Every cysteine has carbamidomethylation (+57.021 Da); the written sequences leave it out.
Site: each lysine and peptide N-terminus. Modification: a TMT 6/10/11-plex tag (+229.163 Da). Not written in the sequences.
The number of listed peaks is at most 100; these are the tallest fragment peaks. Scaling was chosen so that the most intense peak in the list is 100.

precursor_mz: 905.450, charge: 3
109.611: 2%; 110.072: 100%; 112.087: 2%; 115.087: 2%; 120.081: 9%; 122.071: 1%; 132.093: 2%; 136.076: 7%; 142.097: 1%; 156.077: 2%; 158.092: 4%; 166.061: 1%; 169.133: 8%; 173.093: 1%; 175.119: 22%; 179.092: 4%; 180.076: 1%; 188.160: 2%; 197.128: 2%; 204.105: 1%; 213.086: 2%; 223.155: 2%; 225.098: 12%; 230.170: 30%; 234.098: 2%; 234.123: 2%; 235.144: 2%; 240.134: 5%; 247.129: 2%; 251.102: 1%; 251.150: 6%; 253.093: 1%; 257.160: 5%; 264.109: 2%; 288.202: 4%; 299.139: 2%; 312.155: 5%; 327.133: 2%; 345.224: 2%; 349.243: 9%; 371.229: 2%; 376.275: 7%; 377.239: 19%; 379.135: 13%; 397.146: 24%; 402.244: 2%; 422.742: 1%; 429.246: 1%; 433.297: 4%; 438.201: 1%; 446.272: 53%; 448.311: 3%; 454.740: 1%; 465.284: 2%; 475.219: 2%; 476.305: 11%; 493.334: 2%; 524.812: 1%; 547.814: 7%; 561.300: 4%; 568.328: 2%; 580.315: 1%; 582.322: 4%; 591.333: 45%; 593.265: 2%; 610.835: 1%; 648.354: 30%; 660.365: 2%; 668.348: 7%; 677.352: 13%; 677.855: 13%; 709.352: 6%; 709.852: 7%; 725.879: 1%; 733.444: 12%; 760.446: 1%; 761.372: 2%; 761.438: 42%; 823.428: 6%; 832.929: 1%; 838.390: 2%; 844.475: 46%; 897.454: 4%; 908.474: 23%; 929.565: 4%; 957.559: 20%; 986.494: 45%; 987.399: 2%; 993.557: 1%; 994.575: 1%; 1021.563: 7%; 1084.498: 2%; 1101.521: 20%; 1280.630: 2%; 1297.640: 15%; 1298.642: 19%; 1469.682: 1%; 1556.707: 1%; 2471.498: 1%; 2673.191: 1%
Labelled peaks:
- y1, 175.119
- y3, 345.224
- y4, 446.272
- y5, 561.300
- y6, 660.365
- y7, 823.428
- y8, 986.494
- y9, 1101.521
- y11, 1297.640
- y13, 1469.682
- y14, 1556.707
- b1, 377.239
- b2, 476.305
- b3, 591.333
- b4, 648.354
- b5, 761.438
- b6, 908.474
- b7, 1021.563
- b11(2+), 709.352
- y1-NH3, 158.092
- y2-NH3, 257.160
- y4-NH3, 429.246
- y9-NH3, 1084.498
- y15-H2O(2+), 838.390
- b6-CH4SO, 844.475
- b7-CH4SO, 957.559
- a1, 349.243
- a2, 448.311
- a5, 733.444
- a7, 993.557
- PV-CO internal, 169.133
- TA internal, 173.093
- PV internal, 197.128
- DP internal, 213.086
- IH-CO internal, 223.155
- HS internal, 225.098
- IH internal, 251.150
- YY-CO internal, 299.139
- DPV internal, 312.155
- YY internal, 327.133
- HSGD internal, 397.146
- PVN[Deamidated]Y internal, 475.219
- imm. H, 110.072
- imm. R-NH3, 112.087
- imm. F, 120.081
- imm. Y, 136.076
- cleaved tag, 230.170
- b11(2+) 13C, 709.852
- y11 13C, 1298.642
Interpretation: FVDGLM[Oxidation]IHSGDPVN[Deamidated]YYVDTAVR - secure, 99%
Modifications: oxidation on M6 and deamidation on N14
Chemical formula: C119[13C]4H185N28[15N]O38S
Calculated monoisotopic mass: 2713.3261 Da
Matched intensity: 82%
Bond coverage: 18 of 21
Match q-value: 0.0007
Protein match: Small ribosomal subunit protein uS3 (Rps3, P62908)
Position in protein: 152-173
Species: Mus musculus
Precursor neutral mass: 2713.328 Da

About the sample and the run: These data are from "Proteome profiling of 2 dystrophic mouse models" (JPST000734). The sample was sourced from Mus musculus. The sample: strain: C57BL/6 background; material: tibialis anterior muscle; health: mixed: healthy and Duchenne muscular dystrophy models; time: 16 weeks of age; multiplexed genotypes: wild type, mdx, mdx52 (3 mice each); fraction: IEF fraction 11. Enzyme used for proteolysis: trypsin. Instrument: Q Exactive, HCD.